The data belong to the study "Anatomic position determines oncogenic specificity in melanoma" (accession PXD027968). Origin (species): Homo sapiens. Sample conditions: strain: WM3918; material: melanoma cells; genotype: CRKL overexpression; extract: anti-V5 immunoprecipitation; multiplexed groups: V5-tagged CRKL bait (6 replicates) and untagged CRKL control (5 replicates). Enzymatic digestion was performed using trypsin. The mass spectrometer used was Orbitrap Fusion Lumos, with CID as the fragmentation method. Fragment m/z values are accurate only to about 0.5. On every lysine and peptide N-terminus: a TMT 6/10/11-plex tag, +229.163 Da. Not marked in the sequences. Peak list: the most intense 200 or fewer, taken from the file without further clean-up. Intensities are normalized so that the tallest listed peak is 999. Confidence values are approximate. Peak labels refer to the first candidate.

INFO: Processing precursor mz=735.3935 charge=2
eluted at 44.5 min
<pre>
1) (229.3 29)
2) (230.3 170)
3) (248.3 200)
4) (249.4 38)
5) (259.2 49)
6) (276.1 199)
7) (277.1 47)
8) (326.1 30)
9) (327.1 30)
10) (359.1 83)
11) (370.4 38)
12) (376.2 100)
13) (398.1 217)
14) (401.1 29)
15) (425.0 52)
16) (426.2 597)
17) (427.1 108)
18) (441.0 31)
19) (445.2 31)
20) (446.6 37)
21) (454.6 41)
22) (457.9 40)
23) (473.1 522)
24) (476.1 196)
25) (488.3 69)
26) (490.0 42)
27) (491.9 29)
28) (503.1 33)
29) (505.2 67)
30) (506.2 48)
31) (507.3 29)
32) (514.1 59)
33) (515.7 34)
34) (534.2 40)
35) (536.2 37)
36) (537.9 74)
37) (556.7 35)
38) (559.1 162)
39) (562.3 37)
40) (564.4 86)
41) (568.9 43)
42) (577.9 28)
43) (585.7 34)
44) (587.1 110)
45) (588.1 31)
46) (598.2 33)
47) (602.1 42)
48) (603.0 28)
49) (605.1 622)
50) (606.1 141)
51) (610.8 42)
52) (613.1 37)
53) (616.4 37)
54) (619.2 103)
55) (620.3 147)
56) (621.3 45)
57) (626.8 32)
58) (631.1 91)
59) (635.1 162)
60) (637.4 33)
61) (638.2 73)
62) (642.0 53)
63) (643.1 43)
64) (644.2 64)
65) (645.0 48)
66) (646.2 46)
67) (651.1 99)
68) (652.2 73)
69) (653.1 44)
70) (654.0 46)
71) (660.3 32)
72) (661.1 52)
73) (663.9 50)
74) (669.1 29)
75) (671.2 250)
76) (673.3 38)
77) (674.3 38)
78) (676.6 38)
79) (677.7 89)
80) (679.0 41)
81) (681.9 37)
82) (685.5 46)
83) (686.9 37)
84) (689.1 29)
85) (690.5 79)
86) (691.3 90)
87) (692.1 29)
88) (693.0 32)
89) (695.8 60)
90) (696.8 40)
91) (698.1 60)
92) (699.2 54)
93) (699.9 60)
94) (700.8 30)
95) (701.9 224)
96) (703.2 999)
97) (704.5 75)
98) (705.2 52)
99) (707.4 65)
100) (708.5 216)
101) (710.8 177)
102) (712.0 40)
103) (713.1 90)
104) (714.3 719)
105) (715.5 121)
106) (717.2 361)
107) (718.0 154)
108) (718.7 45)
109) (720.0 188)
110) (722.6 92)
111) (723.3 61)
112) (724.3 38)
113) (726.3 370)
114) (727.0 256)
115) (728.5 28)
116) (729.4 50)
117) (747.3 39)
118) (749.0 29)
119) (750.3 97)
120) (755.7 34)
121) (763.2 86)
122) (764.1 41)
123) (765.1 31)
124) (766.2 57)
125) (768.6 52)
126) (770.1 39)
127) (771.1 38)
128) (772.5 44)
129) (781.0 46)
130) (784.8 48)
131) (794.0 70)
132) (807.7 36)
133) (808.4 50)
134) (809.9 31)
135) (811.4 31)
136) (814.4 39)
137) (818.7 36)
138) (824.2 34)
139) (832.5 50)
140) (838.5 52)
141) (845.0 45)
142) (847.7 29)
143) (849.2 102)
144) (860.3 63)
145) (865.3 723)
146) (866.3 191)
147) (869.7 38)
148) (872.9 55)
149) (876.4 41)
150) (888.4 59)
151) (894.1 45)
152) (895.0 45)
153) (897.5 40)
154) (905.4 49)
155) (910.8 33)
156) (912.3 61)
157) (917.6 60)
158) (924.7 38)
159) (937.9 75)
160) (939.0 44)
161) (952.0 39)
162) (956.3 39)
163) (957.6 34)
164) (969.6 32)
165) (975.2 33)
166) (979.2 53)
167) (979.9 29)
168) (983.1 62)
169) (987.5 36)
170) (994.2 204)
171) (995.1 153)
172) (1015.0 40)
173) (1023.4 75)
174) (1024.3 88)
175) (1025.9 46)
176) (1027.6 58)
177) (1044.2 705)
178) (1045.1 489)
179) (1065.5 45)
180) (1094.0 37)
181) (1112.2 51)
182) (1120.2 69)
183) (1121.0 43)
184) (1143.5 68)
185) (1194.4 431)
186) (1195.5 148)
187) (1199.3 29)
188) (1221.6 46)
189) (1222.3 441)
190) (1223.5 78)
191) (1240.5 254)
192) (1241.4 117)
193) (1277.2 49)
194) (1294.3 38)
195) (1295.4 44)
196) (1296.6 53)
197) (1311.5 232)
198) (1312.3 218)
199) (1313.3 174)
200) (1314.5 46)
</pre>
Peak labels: 276.1 y2+ +TR, 476.1 y4+ +AE, 605.1 y5+ +E, 720.0 y6+ +D, 1044.2 y9+ +PQV, 426.2 b2+ +PV, 651.1 b4+ +PQ, 750.3 b5+ +V, 865.3 b6+ +D, 1065.5 b8+ +EA, 1194.4 b9+ +E, 1295.4 b10+ +T, 587.1 y5-H2O+, 505.2 b3-H2O+, 398.1 a2+, 726.3 precursor-H2O++, 427.1 b2+ iso1, 606.1 y5+ iso1, 866.3 b6+ iso1, 1045.1 y9+ iso1, 1195.5 b9+ iso1
Shortlist:
1. PVPQVDEAETR - 0.99
Modifications: only the fixed ones
Monoisotopic mass: 1468.7725 Da
Intensity explained: 29%
Backbone bonds with an ion: 8 of 10
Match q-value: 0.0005
From protein: Something about silencing protein 10 (UTP3, Q9NQZ2)
Residues: 192-202
Protein's organism: Homo sapiens
Precursor neutral mass: 1468.772 Da